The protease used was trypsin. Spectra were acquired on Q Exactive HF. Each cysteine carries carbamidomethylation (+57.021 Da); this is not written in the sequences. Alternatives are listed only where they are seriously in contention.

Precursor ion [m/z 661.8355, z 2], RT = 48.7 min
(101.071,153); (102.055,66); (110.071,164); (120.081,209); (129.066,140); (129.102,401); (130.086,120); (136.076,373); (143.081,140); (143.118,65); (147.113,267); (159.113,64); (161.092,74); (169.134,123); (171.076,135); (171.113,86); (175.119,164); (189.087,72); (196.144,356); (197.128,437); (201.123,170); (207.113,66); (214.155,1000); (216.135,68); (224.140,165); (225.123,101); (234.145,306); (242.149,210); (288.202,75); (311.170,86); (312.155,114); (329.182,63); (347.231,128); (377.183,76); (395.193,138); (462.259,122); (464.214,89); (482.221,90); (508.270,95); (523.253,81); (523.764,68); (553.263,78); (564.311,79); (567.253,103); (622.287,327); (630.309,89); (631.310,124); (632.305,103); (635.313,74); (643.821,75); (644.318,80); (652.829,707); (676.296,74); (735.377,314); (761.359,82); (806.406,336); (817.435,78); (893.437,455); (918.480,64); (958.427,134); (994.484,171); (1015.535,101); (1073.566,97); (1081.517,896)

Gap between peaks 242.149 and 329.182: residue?
Gap of 87.033 observed, consistent with residue mass 87.032 for serine (S).

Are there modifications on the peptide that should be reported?
No reportable modification.

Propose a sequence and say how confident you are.
QISTSALCDISK (prob. 99%)

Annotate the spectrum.
| m/z | ion |
|---|---|
| 101.071 | a1 |
| 129.102 | y1-H2O |
| 130.086 | y1-NH3 |
| 147.113 | y1 |
| 161.092 | ST-CO internal |
| 171.076 | ST-H2O internal |
| 189.087 | ST internal |
| 201.123 | IS internal |
| 214.155 | a2 |
| 216.135 | y2-H2O |
| 224.140 | b2-H2O |
| 225.123 | b2-NH3 |
| 234.145 | y2 |
| 242.149 | b2 |
| 311.170 | b3-H2O |
| 312.155 | b3-NH3 |
| 329.182 | b3 |
| 347.231 | y3 |
| 395.193 | y7-NH3++ |
| 462.259 | y4 |
| 622.287 | y5 |
| 652.829 | prec-H2O++ |
| 735.377 | y6 |
| 806.406 | y7 |
| 893.437 | y8 |
| 958.427 | b9-H2O |
| 994.484 | y9 |
| 1081.517 | y10 |

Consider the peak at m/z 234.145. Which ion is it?
m/z 234.145 is labelled y2, which refers to the last 2 residues (SK), charge 1+.

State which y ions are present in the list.
y1, y2, y3, y4, y5, y6, y7, y8, y9 and y10.

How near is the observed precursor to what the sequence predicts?
By calculation the m/z is 661.8347, which means an error of +1.3 ppm.